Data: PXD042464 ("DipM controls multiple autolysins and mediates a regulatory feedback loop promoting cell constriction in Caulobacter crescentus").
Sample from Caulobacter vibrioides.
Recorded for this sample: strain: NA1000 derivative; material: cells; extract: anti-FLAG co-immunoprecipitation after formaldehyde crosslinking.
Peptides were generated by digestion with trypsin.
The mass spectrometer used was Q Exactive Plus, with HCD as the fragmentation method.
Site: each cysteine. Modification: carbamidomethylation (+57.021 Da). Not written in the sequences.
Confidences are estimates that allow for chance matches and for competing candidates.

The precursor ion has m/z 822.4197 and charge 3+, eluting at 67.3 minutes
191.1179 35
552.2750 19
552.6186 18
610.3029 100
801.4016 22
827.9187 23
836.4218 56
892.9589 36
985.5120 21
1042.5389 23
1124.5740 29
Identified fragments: 191.12 = a_2, 610.30 = y_6, 827.92 = y_16-NH3++, 836.42 = y_16++, 892.96 = y_17++, 1042.54 = y_20++
Likeliest peptide: AFYDALLASAGFRPLFDHPSGGR
Assignment confidence: about even
Competing matches: none in contention